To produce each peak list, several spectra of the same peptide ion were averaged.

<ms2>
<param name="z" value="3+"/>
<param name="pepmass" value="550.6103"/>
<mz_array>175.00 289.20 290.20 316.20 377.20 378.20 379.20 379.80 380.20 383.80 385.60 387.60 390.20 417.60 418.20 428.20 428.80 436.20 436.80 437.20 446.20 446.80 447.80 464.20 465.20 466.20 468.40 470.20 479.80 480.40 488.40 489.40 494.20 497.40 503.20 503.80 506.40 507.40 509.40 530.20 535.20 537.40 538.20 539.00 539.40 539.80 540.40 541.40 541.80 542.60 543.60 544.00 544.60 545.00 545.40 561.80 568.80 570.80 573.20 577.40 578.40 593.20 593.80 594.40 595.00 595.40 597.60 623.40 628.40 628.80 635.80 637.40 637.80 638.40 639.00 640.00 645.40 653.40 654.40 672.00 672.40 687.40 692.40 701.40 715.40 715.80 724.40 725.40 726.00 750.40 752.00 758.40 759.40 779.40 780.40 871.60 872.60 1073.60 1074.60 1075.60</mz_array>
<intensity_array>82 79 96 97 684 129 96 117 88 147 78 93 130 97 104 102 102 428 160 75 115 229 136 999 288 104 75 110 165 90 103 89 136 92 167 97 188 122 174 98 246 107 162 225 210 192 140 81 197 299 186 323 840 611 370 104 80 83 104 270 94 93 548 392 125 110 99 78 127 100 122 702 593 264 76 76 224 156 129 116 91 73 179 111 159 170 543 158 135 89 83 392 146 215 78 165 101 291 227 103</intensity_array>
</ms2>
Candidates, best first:
- AMGASQVIISDLSSDR (0.99)
Calculated mass: 1648.8090 Da
Matched intensity: 45%
Cleavages seen: 10 of 15
Order not fixed by the main ion series: A1-M2, G3-S5, Q6-V7, D15-R16
Peak annotations: 289.20 y5++; 290.20 y2; 377.20 y3; 378.20 y3 13C; 379.80 b8++; 390.20 a5 or y7++; 418.20 b5; 436.20 b9++; 446.20 y4-H2O; 446.80 y8++; 464.20 y4; 465.20 y4 13C; 479.80 b10++; 537.40 b11++; 544.60 precursor-H2O+++; 577.40 y5; 578.40 y5 13C; 593.80 b12++; 637.40 b13++; 645.40 b7; 692.40 y6; 724.40 y14++; 758.40 b8; 759.40 b8 13C; 779.40 y7; 780.40 y7 13C; 871.60 b9; 872.60 b9 13C; 1073.60 b11; 1074.60 b11 13C

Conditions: Biological source: Danio rerio. Fragmentation used: CID. Fragment tolerance: 0.5 m/z.